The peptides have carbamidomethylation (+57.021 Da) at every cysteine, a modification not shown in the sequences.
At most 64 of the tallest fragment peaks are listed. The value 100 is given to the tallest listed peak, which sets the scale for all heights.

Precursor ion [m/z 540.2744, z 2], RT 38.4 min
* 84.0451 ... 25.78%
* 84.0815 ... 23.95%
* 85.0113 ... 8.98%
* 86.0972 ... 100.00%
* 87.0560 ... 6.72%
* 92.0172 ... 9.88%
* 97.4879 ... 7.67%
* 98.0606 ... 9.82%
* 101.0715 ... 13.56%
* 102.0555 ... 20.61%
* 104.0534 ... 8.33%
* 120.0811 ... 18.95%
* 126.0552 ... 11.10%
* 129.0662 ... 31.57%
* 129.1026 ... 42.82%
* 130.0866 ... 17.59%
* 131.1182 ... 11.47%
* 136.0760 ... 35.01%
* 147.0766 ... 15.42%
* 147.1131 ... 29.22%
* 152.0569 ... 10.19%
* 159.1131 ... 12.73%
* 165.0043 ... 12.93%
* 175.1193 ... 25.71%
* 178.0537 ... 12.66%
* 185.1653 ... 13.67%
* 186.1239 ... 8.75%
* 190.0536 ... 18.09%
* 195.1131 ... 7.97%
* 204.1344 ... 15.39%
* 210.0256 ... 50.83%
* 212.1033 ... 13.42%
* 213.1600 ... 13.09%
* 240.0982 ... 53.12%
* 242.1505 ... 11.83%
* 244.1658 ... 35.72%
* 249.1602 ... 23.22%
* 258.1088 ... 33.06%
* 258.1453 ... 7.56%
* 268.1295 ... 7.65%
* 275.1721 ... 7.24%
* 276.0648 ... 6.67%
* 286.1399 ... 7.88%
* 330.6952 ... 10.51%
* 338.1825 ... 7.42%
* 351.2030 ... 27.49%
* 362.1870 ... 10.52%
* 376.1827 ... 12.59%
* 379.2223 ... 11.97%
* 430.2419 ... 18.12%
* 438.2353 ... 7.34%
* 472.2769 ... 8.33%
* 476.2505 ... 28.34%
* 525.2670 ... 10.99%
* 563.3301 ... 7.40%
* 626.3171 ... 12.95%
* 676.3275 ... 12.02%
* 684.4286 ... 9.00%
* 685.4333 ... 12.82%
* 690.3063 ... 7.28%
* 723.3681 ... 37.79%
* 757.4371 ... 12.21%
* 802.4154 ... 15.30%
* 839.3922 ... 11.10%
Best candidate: EQVPTSYQK (99%)
Modified residues: none
Formula: C47H74N12O17
Monoisotopic mass: 1078.5295 Da
Explained intensity: 35%
Cleavages seen: 7 of 8
Residues the ladder does not order: E1-Q2
What each peak is: imm. E-H2O at 84.0451 | imm. K-NH3 at 84.0815 | imm. Q at 101.0715 | a1 at 102.0555 | y1-H2O at 129.1026 | y1-NH3 at 130.0866 | imm. Y at 136.0760 | y1 at 147.1131 | b2-H2O at 240.0982 | b2 at 258.1088 | y2-NH3 at 258.1453 | internal-PTS-H2O at 268.1295 | y2 at 275.1721 | internal-PTS at 286.1399 | y6²⁺ at 362.1870 | y3 at 438.2353 | y4 at 525.2670 | y5 at 626.3171 | y6 at 723.3681

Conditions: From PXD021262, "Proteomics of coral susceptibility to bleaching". The peptides result from digestion with trypsin. Instrument: Q Exactive; fragmentation: HCD.